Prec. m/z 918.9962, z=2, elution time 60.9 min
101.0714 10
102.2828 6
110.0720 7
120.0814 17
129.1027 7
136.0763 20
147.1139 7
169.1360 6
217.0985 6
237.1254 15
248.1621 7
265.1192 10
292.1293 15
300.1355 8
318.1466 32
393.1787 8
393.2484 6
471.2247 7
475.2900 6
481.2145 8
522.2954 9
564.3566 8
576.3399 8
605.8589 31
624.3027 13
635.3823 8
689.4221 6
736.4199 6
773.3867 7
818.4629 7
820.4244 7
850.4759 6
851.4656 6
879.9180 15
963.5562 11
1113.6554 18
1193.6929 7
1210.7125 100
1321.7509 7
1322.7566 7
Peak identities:
y11 1210.7125
b3-H2O 318.1466
y11 2+ 605.8589
Y immonium 136.0763
y10 1113.6554
F immonium 120.0814
TY-CO internal 237.1254
YQ internal 292.1293
TY internal 265.1192
Q immonium 101.0714
PPVVE internal 522.2954
b4-H2O 481.2145
TYQ internal 393.1787
PPVVEI internal 635.3823
y5 576.3399
y11-NH3 1193.6929
y7 818.4629
y12-NH3 isotope 1322.7566
y12-NH3 1321.7509
y2 248.1621
y1-H2O 129.1027
y1 147.1139
y6 689.4221
b2-H2O 217.0985
y4 475.2900
PPVV internal 393.2484
Candidate: FSTYQPPVVEITNITK (prob. 99%)
Calculated monoisotopic mass: 1835.9669 Da | Share of listed intensity explained: 77% | Bonds covered: 8 of 15 | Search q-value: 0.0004 | Source protein: Maintenance of telomere capping protein 3, mitochondrial (MTC3, P53077) | Precursor neutral mass: 1835.978 Da | Stretches of unproven order: F1-Q5, P7-V9, N13-I14

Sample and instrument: Sample source (organism): Saccharomyces cerevisiae. Sample details: material: mitochondria; genotype: fmp40 deletion; method: Orbitrap Exploris 480, DDA positive mode. Peptides were produced with trypsin as the protease. Peptides were fragmented with HCD.